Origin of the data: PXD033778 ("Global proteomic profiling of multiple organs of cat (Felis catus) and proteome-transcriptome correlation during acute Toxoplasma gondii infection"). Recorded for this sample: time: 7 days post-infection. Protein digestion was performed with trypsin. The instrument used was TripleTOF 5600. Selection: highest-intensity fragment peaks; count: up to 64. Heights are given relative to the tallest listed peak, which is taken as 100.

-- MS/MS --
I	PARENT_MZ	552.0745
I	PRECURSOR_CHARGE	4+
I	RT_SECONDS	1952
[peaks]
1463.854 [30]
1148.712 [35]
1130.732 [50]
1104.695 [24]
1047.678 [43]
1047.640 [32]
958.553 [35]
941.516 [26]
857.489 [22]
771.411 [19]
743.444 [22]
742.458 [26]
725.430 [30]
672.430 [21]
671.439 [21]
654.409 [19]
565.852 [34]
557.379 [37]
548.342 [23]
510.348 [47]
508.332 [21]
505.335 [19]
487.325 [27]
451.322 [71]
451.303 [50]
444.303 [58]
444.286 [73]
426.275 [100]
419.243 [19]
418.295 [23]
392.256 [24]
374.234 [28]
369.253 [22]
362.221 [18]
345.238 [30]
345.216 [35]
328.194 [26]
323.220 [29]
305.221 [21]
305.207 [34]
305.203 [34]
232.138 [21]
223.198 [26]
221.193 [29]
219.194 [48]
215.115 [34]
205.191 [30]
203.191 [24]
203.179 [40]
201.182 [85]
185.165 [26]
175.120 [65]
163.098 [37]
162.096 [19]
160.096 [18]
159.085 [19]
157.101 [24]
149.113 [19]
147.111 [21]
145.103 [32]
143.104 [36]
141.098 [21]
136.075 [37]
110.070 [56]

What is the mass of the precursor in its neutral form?
2204.269 Da, from (m/z − 1.00728) × 4.

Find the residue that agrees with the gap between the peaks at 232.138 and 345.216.
The step is 113.078; leucine or isoleucine (L/I) has residue mass 113.084 and matches it.

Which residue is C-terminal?
R (arginine).

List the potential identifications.
#1 [+304.2054]-K[+304.2054]GGPVTVTDANLVLGR	90%

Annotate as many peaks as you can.
y1 = 175.120; y2-NH3 = 215.115; y2 = 232.138; intact tag = 305.207; y3-NH3 = 328.194; y3 = 345.216; b1++ = 369.253; b3++ = 426.275; y4 = 444.286; y5 = 557.379; b6-H2O++ = 565.852; y7-NH3 = 725.430; y7 = 742.458; y8 = 857.489; y9-NH3 = 941.516; b5 = 1047.678; b6-H2O = 1130.732; b6 = 1148.712; b9 = 1463.854